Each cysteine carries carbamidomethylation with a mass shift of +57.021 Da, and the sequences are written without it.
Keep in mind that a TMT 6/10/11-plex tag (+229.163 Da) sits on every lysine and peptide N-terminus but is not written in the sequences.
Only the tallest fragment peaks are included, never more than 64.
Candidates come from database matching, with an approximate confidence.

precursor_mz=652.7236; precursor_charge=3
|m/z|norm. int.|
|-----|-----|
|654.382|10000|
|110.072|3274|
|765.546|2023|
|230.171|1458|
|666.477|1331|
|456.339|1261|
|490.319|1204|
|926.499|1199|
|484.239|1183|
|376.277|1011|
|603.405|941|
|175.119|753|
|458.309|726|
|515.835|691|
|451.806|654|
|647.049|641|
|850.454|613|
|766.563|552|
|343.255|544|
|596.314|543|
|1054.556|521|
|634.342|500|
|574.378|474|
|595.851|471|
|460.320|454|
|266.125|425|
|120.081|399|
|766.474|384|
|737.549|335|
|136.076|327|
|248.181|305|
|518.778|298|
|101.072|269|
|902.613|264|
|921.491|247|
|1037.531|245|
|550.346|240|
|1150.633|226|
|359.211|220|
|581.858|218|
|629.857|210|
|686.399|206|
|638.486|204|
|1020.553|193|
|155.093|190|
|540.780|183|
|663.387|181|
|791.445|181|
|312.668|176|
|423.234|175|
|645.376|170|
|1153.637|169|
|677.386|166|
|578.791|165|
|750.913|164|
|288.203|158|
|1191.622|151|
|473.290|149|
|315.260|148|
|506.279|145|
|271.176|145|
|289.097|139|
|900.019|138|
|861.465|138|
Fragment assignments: y1 +K = 376.28, y2 +N = 490.32, y3 +L = 603.41, y4 +Y = 766.47, y5 +C = 926.50, y6 +Q = 1054.56, y7 +H = 1191.62, y7 2+ = 596.31, y10 2+ +PLV = 750.91, b1 +L = 343.26, b2 +L = 456.34, b4 +PL = 666.48, b5 +V = 765.55, b6 +H = 902.61, b6 2+ = 451.81, b7 2+ +Q = 515.84, b8 2+ +C = 595.85, b9 2+ +Y = 677.39, y2-NH3 = 473.29, y6-NH3 = 1037.53, a1 = 315.26, a4 = 638.49, a5 = 737.55, p-NH3 3+ = 647.05, int HQ = 266.13, int QC = 289.10, Q immonium = 101.07, H immonium = 110.07, Y immonium = 136.08, tag ion = 230.17
Match: LLPLVHQCYLNK
Match confidence: 99%
Modified residues: only the fixed ones
Formula: C85[13C]8H152N20[15N]2O21S
Mass error: +2.9 ppm
Share of listed intensity explained: 51%
Bonds covered: 10 of 11
Species: Rattus norvegicus
Precursor neutral mass: 1955.149 Da
Order not shown by the fragments: P3-L4

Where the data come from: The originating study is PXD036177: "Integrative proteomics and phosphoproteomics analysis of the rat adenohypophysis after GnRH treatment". Organism(s): Rattus norvegicus. Experimental condition: material: adenohypophysis; multiplexed conditions: negative control and GnRH (gonadorelin) treated. Proteolysis: trypsin. Instrument = Q Exactive HF; fragmentation = HCD.